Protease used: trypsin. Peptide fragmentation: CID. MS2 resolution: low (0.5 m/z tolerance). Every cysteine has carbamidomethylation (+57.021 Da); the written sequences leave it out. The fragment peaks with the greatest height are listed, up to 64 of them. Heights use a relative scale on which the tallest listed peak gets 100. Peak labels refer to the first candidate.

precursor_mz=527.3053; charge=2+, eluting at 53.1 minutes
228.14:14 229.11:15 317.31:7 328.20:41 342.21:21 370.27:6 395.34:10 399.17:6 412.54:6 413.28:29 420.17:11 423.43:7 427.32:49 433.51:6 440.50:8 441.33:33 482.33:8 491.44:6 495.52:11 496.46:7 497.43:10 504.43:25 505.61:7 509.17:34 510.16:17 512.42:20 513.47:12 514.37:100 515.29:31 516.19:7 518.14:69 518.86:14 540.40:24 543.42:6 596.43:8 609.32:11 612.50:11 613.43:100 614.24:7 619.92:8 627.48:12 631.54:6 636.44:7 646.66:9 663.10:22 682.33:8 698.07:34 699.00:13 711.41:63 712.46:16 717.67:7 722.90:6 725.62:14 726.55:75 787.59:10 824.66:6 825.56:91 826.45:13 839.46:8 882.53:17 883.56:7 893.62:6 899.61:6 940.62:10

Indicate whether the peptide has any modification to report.
Yes, this peptide has a heavy SILAC label on K10.

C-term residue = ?
K (lysine).

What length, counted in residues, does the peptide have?
Residues: 10.

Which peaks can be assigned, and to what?
370.27: y3; 427.32: y4; 514.37: y5; 613.43: y6; 726.55: y7; 825.56: y8; 940.62: y9; 229.11: b2; 328.20: b3; 441.33: b4; 540.40: b5; 627.48: b6; 899.61: b9; 423.43: b4-H2O; 882.53: b9-NH3; 512.42: a5; 413.28: y8++ or a4; 518.14: parent-H2O++; 515.29: y5 13C; 614.24: y6 13C; 826.45: y8 13C; 883.56: b9-NH3 13C

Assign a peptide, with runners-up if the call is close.
* IDVLVSGSQK[Label:13C(6)15N(2)] | 0.99

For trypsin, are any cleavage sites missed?
No site was missed.

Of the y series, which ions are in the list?
y3, y4, y5, y6, y7, y8 and y9.

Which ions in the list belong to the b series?
b2, b3, b4, b5, b6 and b9.